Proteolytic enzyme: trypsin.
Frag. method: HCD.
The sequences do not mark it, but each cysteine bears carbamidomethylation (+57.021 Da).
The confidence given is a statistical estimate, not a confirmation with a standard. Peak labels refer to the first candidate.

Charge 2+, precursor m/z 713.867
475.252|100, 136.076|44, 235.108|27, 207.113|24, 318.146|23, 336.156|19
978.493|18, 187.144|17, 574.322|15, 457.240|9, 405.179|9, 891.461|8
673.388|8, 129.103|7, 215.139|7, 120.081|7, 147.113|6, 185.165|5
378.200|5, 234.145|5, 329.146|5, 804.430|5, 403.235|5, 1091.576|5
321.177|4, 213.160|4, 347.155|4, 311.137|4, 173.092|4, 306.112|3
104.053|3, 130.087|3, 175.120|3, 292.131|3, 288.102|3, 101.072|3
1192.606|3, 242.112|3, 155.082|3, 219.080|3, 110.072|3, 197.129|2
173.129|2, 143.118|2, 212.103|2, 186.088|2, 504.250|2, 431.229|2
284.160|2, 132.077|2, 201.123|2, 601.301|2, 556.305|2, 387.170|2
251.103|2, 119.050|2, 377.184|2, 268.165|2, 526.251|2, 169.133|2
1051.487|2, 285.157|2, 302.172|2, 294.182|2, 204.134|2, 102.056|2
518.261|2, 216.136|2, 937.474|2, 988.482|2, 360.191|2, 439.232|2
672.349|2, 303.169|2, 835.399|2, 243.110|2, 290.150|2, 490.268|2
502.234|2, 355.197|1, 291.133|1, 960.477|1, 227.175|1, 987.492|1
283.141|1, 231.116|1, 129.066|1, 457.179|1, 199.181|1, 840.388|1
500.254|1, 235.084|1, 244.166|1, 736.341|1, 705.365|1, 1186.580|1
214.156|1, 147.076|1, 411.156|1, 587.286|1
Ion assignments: 147.113 (y1), 234.145 (y2), 321.177 (y3), 378.200 (y4), 475.252 (y5), 574.322 (y6), 673.388 (y7), 804.430 (y8), 891.461 (y9), 978.493 (y10), 1091.576 (y11), 235.108 (b2), 336.156 (b3), 129.103 (y1-H2O), 130.087 (y1-NH3), 216.136 (y2-H2O), 303.169 (y3-H2O), 360.191 (y4-H2O), 457.240 (y5-H2O), 556.305 (y6-H2O), 960.477 (y10-H2O), 318.146 (b3-H2O), 431.229 (b4-H2O), 518.261 (b5-H2O), 736.341 (b7-H2O), 835.399 (b8-H2O), 207.113 (a2), 155.082 (int. PG), 169.133 (int. VP-CO), 173.092 (int. AT), 173.129 (int. LS-CO), 187.144 (int. TL-CO), 197.129 (int. VP), 201.123 (int. LS), 215.139 (int. TL), 219.080 (int. SM), 231.116 (int. MV), 242.112 (int. PGS), 284.160 (int. TLS-H2O), 288.102 (int. SSM-H2O), 302.172 (int. TLS), 306.112 (int. SSM), 329.146 (int. PGSS), 405.179 (int. SSMV), 104.053 (M immonium), 136.076 (Y immonium)
Candidate: YATLSSMVVPGSSK (confident, 99%)
Modified residues: none
Calculated mass: 1425.7174 Da
Explained intensity: 79%
Order not fixed by the main ion series: Y1-A2